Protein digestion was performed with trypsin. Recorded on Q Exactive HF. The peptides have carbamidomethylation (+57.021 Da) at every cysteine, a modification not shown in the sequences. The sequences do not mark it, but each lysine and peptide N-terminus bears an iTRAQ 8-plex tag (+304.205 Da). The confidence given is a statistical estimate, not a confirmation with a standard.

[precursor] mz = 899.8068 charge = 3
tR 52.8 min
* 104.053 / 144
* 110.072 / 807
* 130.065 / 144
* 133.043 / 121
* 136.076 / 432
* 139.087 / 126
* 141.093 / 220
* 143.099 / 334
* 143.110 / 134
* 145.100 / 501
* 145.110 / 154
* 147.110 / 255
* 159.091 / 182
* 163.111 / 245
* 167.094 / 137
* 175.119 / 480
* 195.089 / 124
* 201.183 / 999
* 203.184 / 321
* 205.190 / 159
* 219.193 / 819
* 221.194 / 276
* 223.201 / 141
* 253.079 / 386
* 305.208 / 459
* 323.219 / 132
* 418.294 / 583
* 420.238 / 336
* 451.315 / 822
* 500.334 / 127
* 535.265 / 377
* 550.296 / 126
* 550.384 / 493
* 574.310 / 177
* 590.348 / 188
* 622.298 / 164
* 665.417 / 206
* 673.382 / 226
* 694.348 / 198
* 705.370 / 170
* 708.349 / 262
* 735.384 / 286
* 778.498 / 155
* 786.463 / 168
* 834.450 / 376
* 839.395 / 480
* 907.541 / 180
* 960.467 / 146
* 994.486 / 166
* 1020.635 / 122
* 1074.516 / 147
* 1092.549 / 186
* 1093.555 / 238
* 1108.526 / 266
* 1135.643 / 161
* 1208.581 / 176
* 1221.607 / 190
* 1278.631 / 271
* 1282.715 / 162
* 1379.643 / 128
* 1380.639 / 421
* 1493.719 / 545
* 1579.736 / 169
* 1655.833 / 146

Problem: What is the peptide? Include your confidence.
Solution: DDSIVCNIGHFDIEIDVK, almost certain

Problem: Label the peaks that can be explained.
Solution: 110.072 -> immonium H, 133.043 -> immonium C(cam), 420.238 -> b1, 451.315 -> y1, 535.265 -> b2, 550.384 -> y2, 622.298 -> b3, 665.417 -> y3, 708.349 -> b10 2+, 735.384 -> b4, 778.498 -> y4, 834.450 -> b5, 839.395 -> b12 2+, 907.541 -> y5, 960.467 -> b14 2+, 994.486 -> b6, 1020.635 -> y6, 1074.516 -> b16 2+, 1108.526 -> b7, 1135.643 -> y7, 1221.607 -> b8, 1278.631 -> b9, 1282.715 -> y8

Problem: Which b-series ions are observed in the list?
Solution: b1, b2, b3, b4, b5, b6, b7, b8, b9, b10, b12, b14 and b16.

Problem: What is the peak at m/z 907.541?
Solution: That peak, m/z 907.541, is y5: the last 5 residues (EIDVK), charge 1+.